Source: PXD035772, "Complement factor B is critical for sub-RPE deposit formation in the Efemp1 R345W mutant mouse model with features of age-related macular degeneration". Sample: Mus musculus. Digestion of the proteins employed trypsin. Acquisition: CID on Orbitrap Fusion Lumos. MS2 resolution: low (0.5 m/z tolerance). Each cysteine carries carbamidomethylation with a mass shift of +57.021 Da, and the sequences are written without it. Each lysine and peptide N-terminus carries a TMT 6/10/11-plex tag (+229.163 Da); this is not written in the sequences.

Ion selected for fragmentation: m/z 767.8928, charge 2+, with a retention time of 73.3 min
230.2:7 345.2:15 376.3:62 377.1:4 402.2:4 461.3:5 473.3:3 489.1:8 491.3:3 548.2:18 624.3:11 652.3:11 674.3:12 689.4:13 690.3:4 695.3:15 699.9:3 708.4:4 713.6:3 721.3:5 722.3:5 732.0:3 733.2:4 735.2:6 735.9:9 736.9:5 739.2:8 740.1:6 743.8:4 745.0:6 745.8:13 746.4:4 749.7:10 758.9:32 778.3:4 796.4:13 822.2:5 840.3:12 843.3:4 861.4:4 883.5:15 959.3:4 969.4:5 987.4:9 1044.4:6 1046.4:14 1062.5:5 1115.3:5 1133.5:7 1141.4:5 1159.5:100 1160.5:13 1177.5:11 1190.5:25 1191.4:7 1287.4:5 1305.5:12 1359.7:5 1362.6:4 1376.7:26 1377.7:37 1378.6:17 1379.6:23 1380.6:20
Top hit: DGSYSTFGDK
Certainty: 99%
Modified residues: only the fixed ones | Calculated monoisotopic mass: 1533.7717 Da | Bond coverage: 9 of 9 | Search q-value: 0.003 | Protein match: Alpha-2-macroglobulin-P (A2m, Q6GQT1) | Position in protein: 1022-1031 | Protein's organism: Mus musculus | Order not shown by the fragments: none
Matched peaks:
230.2 7 unknown
345.2 15 b1
376.3 62 y1
377.1 4 y1 isotope
402.2 4 b2
461.3 5 a3
473.3 3 y2-H2O
489.1 8 b3
491.3 3 y2
548.2 18 y3
624.3 11 a4
652.3 11 b4
674.3 12 unknown
689.4 13 unknown
690.3 4 unknown
695.3 15 y4
699.9 3 unknown
708.4 4 unknown
713.6 3 unknown
721.3 5 b5-H2O
722.3 5 unknown
732.0 3 unknown
733.2 4 unknown
735.2 6 unknown
735.9 9 unknown
736.9 5 unknown
739.2 8 b5
740.1 6 unknown
743.8 4 unknown
745.0 6 unknown
745.8 13 unknown
746.4 4 unknown
749.7 10 unknown
758.9 32 parent-H2O 2+
778.3 4 y5-H2O
796.4 13 y5
822.2 5 b6-H2O
840.3 12 b6
843.3 4 unknown
861.4 4 unknown
883.5 15 y6
959.3 4 unknown
969.4 5 b7-H2O
987.4 9 b7
1044.4 6 b8
1046.4 14 y7
1062.5 5 unknown
1115.3 5 unknown
1133.5 7 y8
1141.4 5 b9-H2O
1159.5 100 b9
1160.5 13 b9 isotope
1177.5 11 unknown
1190.5 25 y9
1191.4 7 y9 isotope
1287.4 5 unknown
1305.5 12 unknown
1359.7 5 unknown
1362.6 4 unknown
1376.7 26 unknown
1377.7 37 unknown
1378.6 17 unknown
1379.6 23 unknown
1380.6 20 unknown